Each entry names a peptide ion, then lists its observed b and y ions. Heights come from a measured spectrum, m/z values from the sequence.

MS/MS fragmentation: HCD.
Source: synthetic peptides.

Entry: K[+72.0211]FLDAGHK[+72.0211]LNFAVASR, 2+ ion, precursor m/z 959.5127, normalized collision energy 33
[877.489, 100] = y8
[1077.605, 91] = y9
[333.188, 87] = y3
[348.192, 75] = b2
[1271.686, 73] = y11
[764.405, 64] = y7
[175.119, 64] = y1
[461.276, 53] = b3
[503.294, 40] = y5
[1457.750, 35] = y13
[1342.723, 34] = y12
[1214.664, 34] = y10
[841.420, 30] = b7
[650.362, 26] = y6
[432.257, 26] = y4
[671.865, 23] = y12^2
[262.151, 23] = y2
[1041.536, 19] = b8
[607.836, 19] = y10^2
[576.303, 19] = b4
[859.455, 16] = y15^2

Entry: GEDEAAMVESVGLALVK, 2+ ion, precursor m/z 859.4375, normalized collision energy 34
[147.113, 100] = y1
[1014.619, 96] = y10
[600.408, 74] = y6
[1145.660, 73] = y11
[302.098, 68] = b3
[187.071, 59] = b2
[430.302, 59] = y4
[915.551, 53] = y9
[1216.697, 47] = y12
[786.508, 41] = y8
[573.215, 30] = b6
[246.181, 30] = y2
[704.256, 23] = b7
[502.178, 21] = b5
[431.141, 21] = b4

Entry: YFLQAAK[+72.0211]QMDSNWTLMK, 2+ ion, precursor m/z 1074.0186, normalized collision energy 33
[311.139, 100] = b2
[1253.565, 33] = y10
[879.439, 32] = y7
[1453.681, 29] = y11
[1595.756, 29] = y13
[424.223, 26] = b3
[1125.507, 26] = y9
[678.364, 25] = y5
[278.153, 25] = y2
[994.466, 23] = y8
[147.113, 23] = y1
[492.285, 22] = y4
[792.407, 18] = y6
[1524.719, 14] = y12
[694.356, 12] = b6
[391.237, 11] = y3
[894.472, 11] = b7

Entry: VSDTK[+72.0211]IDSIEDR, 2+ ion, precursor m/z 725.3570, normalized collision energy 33
[847.416, 100] = y7
[734.332, 94] = y6
[619.305, 50] = y5
[1047.532, 46] = y8
[175.119, 38] = y1
[1263.606, 21] = y10
[1148.579, 21] = y9
[1350.638, 18] = y11
[290.146, 14] = y2
[419.188, 12] = y3
[187.108, 11] = b2
[532.273, 8] = y4
[603.298, 8] = b5
[302.135, 7] = b3
[403.182, 6] = b4
[524.269, 5] = y8^2

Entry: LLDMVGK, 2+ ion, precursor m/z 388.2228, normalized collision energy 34
[147.113, 100] = y1
[204.134, 44] = y2
[473.243, 30] = b4
[303.203, 20] = y3
[549.270, 15] = y5
[434.243, 9] = y4
[662.354, 9] = y6
[227.175, 3] = b2

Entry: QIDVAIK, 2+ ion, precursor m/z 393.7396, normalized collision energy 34
[147.113, 100] = y1
[331.234, 54] = y3
[545.329, 50] = y5
[260.197, 42] = y2
[430.302, 22] = y4
[658.413, 6] = y6
[357.177, 2] = b3
[242.150, 2] = b2
[456.245, 1] = b4
[527.282, 1] = b5